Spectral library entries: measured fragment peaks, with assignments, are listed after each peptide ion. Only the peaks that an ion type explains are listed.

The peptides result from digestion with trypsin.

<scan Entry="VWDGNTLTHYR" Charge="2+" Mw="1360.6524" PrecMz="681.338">
<mz>458.205 475.244 529.761 559.266 576.293 623.287 631.804 672.329 673.293 689.377 772.419 790.416 904.468 961.480 1059.475 1076.514 1361.661</mz>
<int>27 304 89 81 448 85 202 56 108 220 65 257 85 1000 30 312 564</int>
<ann>"b4" "y3" "y9-H2O^2+" "y4-NH3" "y4" "y10-NH3^2+" "y10^2+" "parent-H2O^2+" "b6" "y5" "y6-H2O" "y6" "y7" "y8" "y9-NH3" "y9" "parent"</ann>
</scan>
Probability correct: 99%

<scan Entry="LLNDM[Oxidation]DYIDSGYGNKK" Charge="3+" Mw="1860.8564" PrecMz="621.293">
<mz>446.266 456.250 492.137 666.361 735.369 753.378 818.344 850.401 868.414 881.355 963.502 981.512 1144.568</mz>
<int>197 135 179 182 111 329 100 394 1000 211 89 108 107</int>
<ann>"y4" "b4" "internal NDM[Oxidation]D" "y6" "y7-H2O" "y7" "y14^2+" "y8-H2O" "y8" "b7" "y9-H2O" "y9" "y10"</ann>
</scan>
Probability correct: 99%

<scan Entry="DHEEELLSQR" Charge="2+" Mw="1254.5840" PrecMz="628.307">
<mz>390.211 503.296 570.788 599.352 616.386 619.298 622.201 640.221 727.412 728.404 735.300 745.420 753.302 848.369 866.386 874.462 953.419 985.505 986.471 1003.506 1255.599</mz>
<int>59 197 64 54 144 240 36 173 57 40 51 366 91 40 108 476 62 123 57 627 1000</int>
<ann>"y3" "y4" "y9^2+" "y5-NH3" "y5" "parent-H2O^2+" "b5-H2O" "b5" "y6-H2O" "y6-NH3" "b6-H2O" "y6" "b6" "b7-H2O" "b7" "y7" "b8" "y8-H2O" "y8-NH3" "y8" "parent"</ann>
</scan>
Probability correct: 99%

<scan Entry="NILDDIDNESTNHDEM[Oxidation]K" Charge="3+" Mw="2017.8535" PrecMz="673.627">
<mz>474.213 538.221 571.267 675.270 773.787 782.297 789.306 831.322 839.825 863.349 890.360 960.377 1025.434 1335.513 1448.602</mz>
<int>217 173 156 313 281 202 89 197 234 211 156 153 139 101 1000</int>
<ann>"y4-CH4SO" "y4" "b5" "y5" "y13-NH3^2+" "y13^2+" "y6" "y14-NH3^2+" "y14^2+" "b15^2+" "y7" "y8-NH3" "b9-NH3" "y11" "y12"</ann>
</scan>
Probability correct: 99%